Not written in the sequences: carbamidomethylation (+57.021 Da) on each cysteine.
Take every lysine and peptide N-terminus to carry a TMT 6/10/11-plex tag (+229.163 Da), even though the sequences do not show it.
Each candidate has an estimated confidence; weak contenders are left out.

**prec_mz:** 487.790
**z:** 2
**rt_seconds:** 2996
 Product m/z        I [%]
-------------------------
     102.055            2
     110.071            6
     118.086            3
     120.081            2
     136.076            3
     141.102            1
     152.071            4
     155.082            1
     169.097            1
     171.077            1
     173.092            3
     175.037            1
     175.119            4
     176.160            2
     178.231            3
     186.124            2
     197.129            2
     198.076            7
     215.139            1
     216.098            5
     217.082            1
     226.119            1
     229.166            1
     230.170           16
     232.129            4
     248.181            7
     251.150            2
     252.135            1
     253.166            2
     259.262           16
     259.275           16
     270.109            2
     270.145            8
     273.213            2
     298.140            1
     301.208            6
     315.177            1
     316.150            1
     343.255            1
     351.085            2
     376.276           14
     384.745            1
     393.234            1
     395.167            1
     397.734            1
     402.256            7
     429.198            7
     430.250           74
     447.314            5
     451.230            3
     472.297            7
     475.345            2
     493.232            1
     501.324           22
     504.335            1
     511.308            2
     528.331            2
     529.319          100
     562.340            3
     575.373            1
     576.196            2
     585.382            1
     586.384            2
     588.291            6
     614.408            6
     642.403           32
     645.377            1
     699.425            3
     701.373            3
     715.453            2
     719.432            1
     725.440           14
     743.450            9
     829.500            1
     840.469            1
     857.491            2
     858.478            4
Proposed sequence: AEVITNV
Assignment confidence: 99%
Modified residues: only the fixed ones; Bonds covered: 6 of 6; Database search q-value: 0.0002; Protein: Methionine import ATP-binding protein MetN (metN, O32169); Position in protein: 335-341; Residues the ladder does not order: none
Matched peaks: 102.055 imm. E | 118.086 y1 | 197.129 IT-H2O internal | 215.139 IT internal | 216.098 TN internal | 230.170 cleaved tag | 232.129 y2 | 273.213 a1 | 301.208 b1 | 316.150 y3-NH3 | 402.256 a2 | 430.250 b2 | 501.324 a3 | 511.308 b3-H2O | 529.319 b3 | 614.408 a4 | 642.403 b4 | 715.453 a5 | 725.440 b5-H2O | 743.450 b5 | 829.500 a6 | 840.469 b6-NH3 | 857.491 b6

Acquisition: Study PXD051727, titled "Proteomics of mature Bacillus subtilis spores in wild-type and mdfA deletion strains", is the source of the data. The sample comes from Bacillus subtilis PY79. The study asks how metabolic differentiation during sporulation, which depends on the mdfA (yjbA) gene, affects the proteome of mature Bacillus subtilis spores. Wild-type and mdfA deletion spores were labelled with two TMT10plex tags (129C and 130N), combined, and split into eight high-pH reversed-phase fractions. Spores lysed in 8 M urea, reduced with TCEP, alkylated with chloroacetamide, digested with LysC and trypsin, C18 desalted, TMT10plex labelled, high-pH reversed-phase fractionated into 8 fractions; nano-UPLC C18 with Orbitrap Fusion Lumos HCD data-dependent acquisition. Peptides were generated by digestion with trypsin.